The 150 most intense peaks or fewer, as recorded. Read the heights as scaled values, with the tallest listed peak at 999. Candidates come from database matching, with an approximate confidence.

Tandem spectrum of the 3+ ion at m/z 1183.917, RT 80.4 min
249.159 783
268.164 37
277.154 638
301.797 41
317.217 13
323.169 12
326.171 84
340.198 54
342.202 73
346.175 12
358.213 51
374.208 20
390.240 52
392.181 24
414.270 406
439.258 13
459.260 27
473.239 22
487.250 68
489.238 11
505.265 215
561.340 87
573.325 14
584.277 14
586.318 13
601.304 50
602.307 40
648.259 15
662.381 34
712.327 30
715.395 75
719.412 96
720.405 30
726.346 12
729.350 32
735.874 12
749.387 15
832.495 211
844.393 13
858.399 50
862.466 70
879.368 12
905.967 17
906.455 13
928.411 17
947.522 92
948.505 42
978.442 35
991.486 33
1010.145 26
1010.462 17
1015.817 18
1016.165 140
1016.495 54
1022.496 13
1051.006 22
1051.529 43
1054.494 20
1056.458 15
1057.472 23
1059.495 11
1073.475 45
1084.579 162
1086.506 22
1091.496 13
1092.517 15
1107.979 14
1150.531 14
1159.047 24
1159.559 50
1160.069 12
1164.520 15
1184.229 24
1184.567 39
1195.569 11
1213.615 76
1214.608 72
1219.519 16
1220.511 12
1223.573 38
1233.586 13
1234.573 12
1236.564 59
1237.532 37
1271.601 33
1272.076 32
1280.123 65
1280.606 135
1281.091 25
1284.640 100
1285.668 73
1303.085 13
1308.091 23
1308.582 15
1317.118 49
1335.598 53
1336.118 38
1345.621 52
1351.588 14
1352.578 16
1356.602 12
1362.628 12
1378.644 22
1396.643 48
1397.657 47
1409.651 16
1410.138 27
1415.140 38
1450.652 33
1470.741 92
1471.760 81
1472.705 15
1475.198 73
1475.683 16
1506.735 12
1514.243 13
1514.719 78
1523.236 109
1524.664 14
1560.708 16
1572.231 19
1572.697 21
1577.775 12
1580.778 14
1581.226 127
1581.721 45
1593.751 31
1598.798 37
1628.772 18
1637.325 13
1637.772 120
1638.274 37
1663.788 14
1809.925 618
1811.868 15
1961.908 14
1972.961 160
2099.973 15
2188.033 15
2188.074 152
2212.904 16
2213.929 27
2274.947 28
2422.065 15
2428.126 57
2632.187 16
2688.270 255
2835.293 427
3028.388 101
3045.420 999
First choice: YLLDPLFENQESGAYPNKWAEHDLGTFPVAK (confidence 0.99)
Theoretical neutral mass: 3548.7252 Da
Intensity explained: 72%
Taxon: Sordaria macrospora
Precursor neutral mass: 3548.729 Da
Order taken from the database: Y1-L2, P5-L6, N9-Q10, P16-N17, V29-K31
Assigned peaks:
a(2) 249.159
internal PVA 268.164
b(2) 277.154
y(3) 317.217
internal LDP 326.171
internal PNK 340.198
internal LLD 342.202
internal TFP 346.175
internal PLF 358.213
b(3) 390.240
y(4) 414.270
internal DPLF 473.239
b(4)-H2O 487.250
b(4) 505.265
y(5) 561.340
y(6) 662.381
b(6) 715.395
y(7) 719.412
internal PLFENQ 729.350
y(13)(2+) 735.874
y(8) 832.495
b(7) 862.466
y(9) 947.522
y(18)(2+) 1022.496
y(19)(2+) 1051.006
y(10) 1084.579
y(21)-NH3(2+) 1150.531
y(21)(2+) 1159.047
y(21)(2+) isotope 1159.559
y(21)(2+) 2nd isotope 1160.069
y(11) 1213.615
y(11) isotope 1214.608
b(21)(2+) 1233.586
y(23)-NH3(2+) 1271.601
y(23)(2+) 1280.123
y(12) 1284.640
y(24)-NH3(2+) 1336.118
b(11)-NH3 1345.621
b(11) 1362.628
y(25)-NH3(2+) 1409.651
y(13) 1470.741
b(13) 1506.735
y(27)-H2O(2+) 1514.243
y(27)-NH3(2+) 1514.719
y(27)(2+) 1523.236
b(14)-NH3 1560.708
y(28)-NH3(2+) 1572.231
b(14) 1577.775
y(28)(2+) 1580.778
y(14) 1598.798
y(29)-NH3(2+) 1628.772
y(16) 1809.925
y(17) 1972.961
y(20) 2188.074
y(22)-NH3 2428.126
y(24) 2688.270
y(25) 2835.293
y(27)-NH3 3028.388
y(27) 3045.420

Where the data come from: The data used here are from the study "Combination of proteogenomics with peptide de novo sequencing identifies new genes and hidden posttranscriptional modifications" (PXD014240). The material is from Sordaria macrospora. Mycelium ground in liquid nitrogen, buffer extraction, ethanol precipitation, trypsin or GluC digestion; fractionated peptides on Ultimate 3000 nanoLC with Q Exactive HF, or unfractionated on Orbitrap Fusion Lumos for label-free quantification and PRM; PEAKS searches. The digest was prepared with trypsin.